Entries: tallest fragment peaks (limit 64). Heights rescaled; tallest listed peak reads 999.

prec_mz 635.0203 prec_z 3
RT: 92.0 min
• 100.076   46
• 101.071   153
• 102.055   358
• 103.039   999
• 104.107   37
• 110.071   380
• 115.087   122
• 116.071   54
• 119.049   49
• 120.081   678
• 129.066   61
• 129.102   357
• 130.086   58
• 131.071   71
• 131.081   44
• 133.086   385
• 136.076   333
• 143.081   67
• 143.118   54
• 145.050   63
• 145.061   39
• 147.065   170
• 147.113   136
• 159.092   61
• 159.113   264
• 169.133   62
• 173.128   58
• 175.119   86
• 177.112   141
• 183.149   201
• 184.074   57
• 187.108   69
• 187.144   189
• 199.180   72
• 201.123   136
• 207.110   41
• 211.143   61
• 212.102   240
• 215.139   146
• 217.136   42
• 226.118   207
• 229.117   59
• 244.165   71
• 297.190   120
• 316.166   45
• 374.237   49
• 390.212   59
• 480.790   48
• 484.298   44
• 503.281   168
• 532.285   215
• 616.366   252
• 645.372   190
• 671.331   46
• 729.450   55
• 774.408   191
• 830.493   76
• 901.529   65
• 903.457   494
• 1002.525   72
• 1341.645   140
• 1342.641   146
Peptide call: RVFEIEEVATLLEQVK
Certainty: 99%
Not ruled out: none in contention
Elemental formula: C86H143N21O27
Precursor error: -3.8 ppm
Source protein: LD24482p (Dref, Q86NK7)
Species: Drosophila melanogaster
Fragment assignments:
m/z 101.071: Imm-Q
m/z 102.055: Imm-E
m/z 120.081: b2-NH3++
m/z 129.102: y1-H2O
m/z 130.086: y1-NH3
m/z 147.113: y1
m/z 374.237: y3
m/z 503.281: y4
m/z 532.285: b4
m/z 616.366: y5
m/z 645.372: b5
m/z 729.450: y6
m/z 774.408: b6
m/z 830.493: y7
m/z 901.529: y8
m/z 903.457: b7
m/z 1002.525: b8

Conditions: Taxonomy: Drosophila melanogaster. Proteins were subjected to digestion with trypsin. Note that the data were acquired on Q Exactive with HCD fragmentation.